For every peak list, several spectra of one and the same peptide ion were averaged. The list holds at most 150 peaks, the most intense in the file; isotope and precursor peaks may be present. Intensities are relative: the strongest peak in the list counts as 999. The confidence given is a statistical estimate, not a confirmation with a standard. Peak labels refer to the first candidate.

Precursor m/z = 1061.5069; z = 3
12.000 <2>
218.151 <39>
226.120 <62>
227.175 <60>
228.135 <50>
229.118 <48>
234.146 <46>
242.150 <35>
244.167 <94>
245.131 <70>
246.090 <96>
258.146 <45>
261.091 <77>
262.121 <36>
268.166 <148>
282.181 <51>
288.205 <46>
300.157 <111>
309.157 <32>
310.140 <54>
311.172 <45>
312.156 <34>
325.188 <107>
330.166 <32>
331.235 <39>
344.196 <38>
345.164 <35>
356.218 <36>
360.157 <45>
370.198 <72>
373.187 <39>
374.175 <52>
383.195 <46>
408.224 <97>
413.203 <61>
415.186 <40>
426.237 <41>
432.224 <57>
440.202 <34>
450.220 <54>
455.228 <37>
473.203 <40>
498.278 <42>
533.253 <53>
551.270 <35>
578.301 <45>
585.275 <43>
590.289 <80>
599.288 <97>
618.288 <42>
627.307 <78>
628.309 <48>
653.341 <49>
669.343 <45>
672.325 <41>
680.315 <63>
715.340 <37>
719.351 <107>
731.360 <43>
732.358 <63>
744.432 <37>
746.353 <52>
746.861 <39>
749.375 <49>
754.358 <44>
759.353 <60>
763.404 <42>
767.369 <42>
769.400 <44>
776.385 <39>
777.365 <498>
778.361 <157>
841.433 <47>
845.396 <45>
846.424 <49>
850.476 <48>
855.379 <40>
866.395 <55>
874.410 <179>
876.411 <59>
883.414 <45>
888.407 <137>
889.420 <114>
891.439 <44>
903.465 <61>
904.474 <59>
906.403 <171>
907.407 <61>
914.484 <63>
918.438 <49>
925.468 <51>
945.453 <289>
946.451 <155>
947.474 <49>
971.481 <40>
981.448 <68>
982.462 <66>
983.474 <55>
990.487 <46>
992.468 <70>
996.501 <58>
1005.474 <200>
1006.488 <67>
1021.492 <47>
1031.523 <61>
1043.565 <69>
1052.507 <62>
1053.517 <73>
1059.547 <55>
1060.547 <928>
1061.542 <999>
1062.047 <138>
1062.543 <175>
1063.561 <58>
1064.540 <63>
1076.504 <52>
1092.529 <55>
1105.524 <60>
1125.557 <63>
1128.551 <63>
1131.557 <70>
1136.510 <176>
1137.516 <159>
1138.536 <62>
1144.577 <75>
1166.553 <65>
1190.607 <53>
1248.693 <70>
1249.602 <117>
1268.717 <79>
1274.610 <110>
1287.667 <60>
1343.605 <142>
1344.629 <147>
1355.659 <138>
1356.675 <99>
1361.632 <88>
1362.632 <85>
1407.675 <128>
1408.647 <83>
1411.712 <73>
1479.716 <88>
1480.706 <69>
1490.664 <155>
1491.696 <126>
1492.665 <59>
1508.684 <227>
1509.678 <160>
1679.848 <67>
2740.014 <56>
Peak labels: 234.146 [y2 +SK], 450.220 [y4 +SE], 680.315 [y6 +TE], 777.365 [y7 +P], 906.403 [y8 +E], 1005.474 [y9 +V], 1136.510 [y10 +M], 1249.602 [y11 +L], 1407.675 [y13 +GT], 370.198 [b3 +[Formyl]-LID], 533.253 [b4 +Y], 590.289 [b5 +G], 874.410 [b7 +FH], 945.453 [b8 +A], 1274.610 [b11 +PTM], 1361.632 [b12 +S], 1508.684 [b13 +F], 888.407 [b16++ +PVA], 759.353 [y7-H2O], 731.360 [y14-NH3++], 719.351 [b6-H2O], 1125.557 [b10-H2O], 1343.605 [b12-H2O], 672.325 [b12-H2O++], 1490.664 [b13-H2O], 227.175 [a2], 846.424 [a7], 1480.706 [a13], 228.135 [internal VAG], 229.118 [internal ID], 245.131 [internal FP], 268.166 [internal PVA], 325.188 [internal PVAG], 344.196 [internal FPV], 360.157 [internal MVE], 415.186 [internal PTES], 426.237 [internal PVAGT], 778.361 [y7 M+1], 907.407 [y8 M+1], 946.451 [b8 M+1], 1006.488 [y9 M+1], 1137.516 [y10 M+1], 1138.536 [y10 M+2], 1344.629 [b12-H2O M+1], 1362.632 [b12 M+1], 1509.678 [b13 M+1]
Possible identities:
1) [Formyl]-LIDYGFHAPTMSFPVAGTLMVEPTESESK (confidence 0.99)
PTMs: formylation on the N-terminus; Formula: C143H216N32O46S2; Explained intensity: 39%; Protein: Glycine dehydrogenase (decarboxylating) (gcvP, P33195)

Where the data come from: The sample was prepared from Escherichia coli. Fragment ions were generated by HCD.